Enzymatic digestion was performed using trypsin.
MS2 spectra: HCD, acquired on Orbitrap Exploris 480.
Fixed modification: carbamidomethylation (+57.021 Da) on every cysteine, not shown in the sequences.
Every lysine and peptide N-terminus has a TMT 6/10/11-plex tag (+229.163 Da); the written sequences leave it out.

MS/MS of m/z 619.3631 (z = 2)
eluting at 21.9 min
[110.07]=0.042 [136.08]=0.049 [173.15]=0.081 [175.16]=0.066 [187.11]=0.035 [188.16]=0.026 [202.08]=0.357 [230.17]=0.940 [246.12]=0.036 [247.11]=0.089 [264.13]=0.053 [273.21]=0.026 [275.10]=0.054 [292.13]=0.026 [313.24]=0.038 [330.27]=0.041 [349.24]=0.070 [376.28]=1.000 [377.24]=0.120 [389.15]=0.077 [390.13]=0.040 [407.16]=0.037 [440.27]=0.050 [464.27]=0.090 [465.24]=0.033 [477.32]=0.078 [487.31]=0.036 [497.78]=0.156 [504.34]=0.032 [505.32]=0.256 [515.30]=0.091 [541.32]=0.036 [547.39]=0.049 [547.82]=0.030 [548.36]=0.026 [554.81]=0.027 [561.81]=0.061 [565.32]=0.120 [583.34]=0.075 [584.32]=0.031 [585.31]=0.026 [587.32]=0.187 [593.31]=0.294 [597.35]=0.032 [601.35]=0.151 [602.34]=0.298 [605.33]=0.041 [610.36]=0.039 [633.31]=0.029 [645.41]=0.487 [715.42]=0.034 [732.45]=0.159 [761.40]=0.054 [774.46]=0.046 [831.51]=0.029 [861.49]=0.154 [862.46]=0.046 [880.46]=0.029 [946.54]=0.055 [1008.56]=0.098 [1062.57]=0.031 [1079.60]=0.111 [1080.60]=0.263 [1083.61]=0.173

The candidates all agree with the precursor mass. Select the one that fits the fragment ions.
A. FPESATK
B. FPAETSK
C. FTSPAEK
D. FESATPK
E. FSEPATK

E fits best. How many b and y ions match? 7 for A, 4 for B, 6 for C, 7 for D and 11 for E.

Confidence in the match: 99%
Annotation:
- 376.28: y1
- 230.17: tag ion
- 645.41: y4
- 593.31: b3
- 861.49: y6
- 377.24: b1
- 565.32: a3
- 464.27: b2
- 477.32: y2
- 349.24: a1
- 761.40: b5
- 862.46: b6
- 774.46: y5
- 610.36: p-18^2
- 548.36: y3